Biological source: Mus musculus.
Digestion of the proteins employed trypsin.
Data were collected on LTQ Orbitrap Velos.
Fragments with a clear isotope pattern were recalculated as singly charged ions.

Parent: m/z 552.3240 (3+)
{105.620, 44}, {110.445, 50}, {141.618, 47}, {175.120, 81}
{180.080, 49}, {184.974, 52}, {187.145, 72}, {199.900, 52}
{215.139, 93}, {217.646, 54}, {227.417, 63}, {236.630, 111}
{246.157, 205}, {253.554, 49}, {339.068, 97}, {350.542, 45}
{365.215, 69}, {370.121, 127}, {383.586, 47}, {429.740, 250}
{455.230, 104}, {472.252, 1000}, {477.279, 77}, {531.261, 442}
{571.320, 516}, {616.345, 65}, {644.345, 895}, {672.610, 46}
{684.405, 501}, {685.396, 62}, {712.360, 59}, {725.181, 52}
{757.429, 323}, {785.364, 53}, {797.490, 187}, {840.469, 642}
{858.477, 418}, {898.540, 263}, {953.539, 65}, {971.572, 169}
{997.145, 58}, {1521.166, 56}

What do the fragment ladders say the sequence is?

The precursor's neutral mass is 1653.950 Da, given m/z 552.3240 and charge 3+.

y series, read from the C-terminus, beginning at water plus a proton (19.018):
y1 175.120: +156.102 = R
y2 246.157: +71.037 = A
y4 472.252: +226.095 = tentatively E + P, order unknown
y5 571.320: +99.068 = V
y6 684.405: +113.085 = L/I
y7 797.490: +113.085 = L/I
y8 898.540: +101.050 = T
What is left from the last y ion to MH+: 756.42 = a stretch that the mass alone does not identify

Take a proton (1.007) as the start and read the b series from the N-terminus:
b? 531.261: +530.254 = tentatively D + W, after taking off the terminal +229.16, order unknown
b? 644.345: +113.084 = L/I
b? 757.429: +113.084 = L/I
b? 858.477: +101.048 = T
b? 971.572: +113.095 = L/I

From these steps alone: {530.254}LLTLLV{226.095}AR. Leu and Ile weigh the same, so both are written L.

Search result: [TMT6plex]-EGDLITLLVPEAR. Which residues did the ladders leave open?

[TMT6plex]-EGD accounts for the 530.254 gap (calc. 530.254).
PE accounts for the 226.095 gap (calc. 226.095).
Peptide mass: 1653.950 Da (calculated).

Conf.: 99%
Annotated peaks: 175.12: y1, 246.16: y2, 472.25: y4, 236.63: y4 2+, 571.32: y5, 684.41: y6, 797.49: y7, 898.54: y8, 531.26: b3, 644.35: b4, 757.43: b5, 858.48: b6, 971.57: b7, 455.23: y4-NH3, 840.47: b6-H2O, 187.15: internal IT-CO, 215.14: internal IT